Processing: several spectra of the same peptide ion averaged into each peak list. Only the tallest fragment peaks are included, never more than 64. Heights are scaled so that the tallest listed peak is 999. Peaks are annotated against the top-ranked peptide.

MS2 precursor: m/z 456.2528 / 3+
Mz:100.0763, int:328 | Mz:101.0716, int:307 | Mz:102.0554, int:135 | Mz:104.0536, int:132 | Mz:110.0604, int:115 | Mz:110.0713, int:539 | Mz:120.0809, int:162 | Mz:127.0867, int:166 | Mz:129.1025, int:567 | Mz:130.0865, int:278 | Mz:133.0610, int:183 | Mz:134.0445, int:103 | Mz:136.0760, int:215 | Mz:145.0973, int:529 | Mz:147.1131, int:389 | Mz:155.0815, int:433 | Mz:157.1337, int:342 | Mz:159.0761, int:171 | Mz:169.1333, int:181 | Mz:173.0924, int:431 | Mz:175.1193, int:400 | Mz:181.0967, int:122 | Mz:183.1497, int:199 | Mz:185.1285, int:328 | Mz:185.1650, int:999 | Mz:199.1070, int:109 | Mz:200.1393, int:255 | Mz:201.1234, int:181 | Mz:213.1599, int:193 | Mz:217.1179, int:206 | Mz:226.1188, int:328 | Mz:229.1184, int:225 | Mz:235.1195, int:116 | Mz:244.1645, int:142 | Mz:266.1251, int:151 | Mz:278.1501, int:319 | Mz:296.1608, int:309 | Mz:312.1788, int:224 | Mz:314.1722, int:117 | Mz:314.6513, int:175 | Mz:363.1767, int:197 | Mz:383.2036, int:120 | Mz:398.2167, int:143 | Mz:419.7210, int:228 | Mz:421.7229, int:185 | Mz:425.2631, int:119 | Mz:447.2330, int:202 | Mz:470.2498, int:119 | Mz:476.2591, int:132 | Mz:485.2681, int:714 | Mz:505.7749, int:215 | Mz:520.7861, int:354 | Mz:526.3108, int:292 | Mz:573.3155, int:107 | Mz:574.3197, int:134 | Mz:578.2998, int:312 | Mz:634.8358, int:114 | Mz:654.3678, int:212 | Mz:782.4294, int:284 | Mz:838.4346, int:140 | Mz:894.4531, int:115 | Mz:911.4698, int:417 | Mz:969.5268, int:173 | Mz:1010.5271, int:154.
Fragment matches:
y(1): 175.1193
y(2): 312.1788
y(3): 425.2631
y(4): 526.3108
y(5): 654.3678
y(6): 782.4294
y(7): 911.4698
y(8)++: 505.7749
b(2): 173.0924
y(6)-NH3++: 383.2036
y(7)-NH3: 894.4531
y(7)-H2O++: 447.2330
b(2)-H2O: 155.0815
b(3)-H2O: 226.1188
a(2): 145.0973
Q immonium: 101.0716
E immonium: 102.0554
H immonium: 110.0713
Best hit: ATALVEQQTLHR
Assignment confidence: 99%
Modified residues: none
Cleavages seen: 9 of 11

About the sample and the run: The sample material stems from Escherichia coli. Fragmentation = HCD.